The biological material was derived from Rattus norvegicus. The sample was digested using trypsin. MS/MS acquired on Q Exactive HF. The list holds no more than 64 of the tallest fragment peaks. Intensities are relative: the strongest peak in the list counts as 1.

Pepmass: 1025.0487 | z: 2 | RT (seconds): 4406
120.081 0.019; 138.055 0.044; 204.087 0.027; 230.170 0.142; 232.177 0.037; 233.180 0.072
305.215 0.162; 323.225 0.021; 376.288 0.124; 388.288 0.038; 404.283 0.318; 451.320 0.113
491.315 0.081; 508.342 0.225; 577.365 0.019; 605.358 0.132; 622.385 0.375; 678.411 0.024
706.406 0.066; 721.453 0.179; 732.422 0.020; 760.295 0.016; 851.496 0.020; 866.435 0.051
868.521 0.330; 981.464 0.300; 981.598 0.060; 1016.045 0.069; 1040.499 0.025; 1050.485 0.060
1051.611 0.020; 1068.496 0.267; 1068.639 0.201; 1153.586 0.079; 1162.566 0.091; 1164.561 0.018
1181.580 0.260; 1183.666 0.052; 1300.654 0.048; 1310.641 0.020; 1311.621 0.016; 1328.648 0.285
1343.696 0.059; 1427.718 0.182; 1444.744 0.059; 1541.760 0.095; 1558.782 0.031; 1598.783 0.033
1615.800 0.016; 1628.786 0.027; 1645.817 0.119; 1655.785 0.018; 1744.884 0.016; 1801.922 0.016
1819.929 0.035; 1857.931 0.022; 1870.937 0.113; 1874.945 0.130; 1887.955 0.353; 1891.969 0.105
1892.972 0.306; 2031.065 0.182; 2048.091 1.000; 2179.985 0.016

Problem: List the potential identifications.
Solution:
1) (tmtpro)-VSNTC(cam)DSIFVNGK(tmtpro) | 99%

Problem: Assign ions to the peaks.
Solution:
ion	m/z
Imm-F	120.081
cleaved tag	305.215
a1	376.288
b1	404.283
y1	451.320
b2	491.315
y2	508.342
a3	577.365
b3	605.358
y3	622.385
a4	678.411
b4	706.406
y4	721.453
y5-NH3	851.496
b5	866.435
y5	868.521
b6	981.464
y6	981.598
p-H2O²⁺	1016.045
a7	1040.499
b7-H2O	1050.485
y7-NH3	1051.611
b7	1068.496
y7	1068.639
a8	1153.586
b8-NH3	1164.561
b8	1181.580
y8	1183.666
a9	1300.654
b9-H2O	1310.641
b9-NH3	1311.621
b9	1328.648
y9	1343.696
b10	1427.718
y10	1444.744
b11	1541.760
y11	1558.782
b12	1598.783
y12-NH3	1628.786
y12	1645.817

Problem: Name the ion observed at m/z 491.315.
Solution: The annotation at m/z 491.315 is b2, which stands for the first 2 residues (VS), charge 1+.

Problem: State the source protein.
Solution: Transmembrane protein 132B (Tmem132b, A0A0G2K3D9), residues 478 to 490.